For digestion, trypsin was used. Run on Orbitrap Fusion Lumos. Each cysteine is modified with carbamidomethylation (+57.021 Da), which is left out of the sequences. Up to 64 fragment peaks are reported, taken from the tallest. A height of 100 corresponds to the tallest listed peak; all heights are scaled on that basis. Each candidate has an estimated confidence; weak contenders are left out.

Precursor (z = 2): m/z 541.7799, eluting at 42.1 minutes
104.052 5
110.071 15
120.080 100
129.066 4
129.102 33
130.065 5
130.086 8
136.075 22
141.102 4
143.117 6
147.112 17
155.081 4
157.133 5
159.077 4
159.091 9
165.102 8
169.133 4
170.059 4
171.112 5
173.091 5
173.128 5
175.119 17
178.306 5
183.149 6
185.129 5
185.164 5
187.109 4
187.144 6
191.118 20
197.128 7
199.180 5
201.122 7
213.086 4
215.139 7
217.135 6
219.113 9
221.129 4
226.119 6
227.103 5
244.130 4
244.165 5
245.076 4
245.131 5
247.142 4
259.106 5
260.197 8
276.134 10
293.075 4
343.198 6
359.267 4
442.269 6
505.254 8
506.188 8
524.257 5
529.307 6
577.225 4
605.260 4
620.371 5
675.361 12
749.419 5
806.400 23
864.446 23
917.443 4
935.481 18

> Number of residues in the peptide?
The peptide has 9 residues.

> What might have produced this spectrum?
  FADENFVLK [99%]

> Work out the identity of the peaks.
Imm-F = 120.080, y1-H2O = 129.102, y7 = 864.446, a2 = 191.118, y8 = 935.481, y1 = 147.112, b2 = 219.113, y1-NH3 = 130.086, y2 = 260.197, DENF internal = 506.188, y5 = 620.371, y6 = 749.419, b5 = 577.225, y3 = 359.267

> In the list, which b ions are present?
b2 and b5.

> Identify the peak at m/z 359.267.
The ion y3 gives the peak at m/z 359.267; it corresponds to the last 3 residues (VLK), charge 1+.

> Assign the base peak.
That peak, m/z 120.080, is Imm-F: the immonium ion of phenylalanine.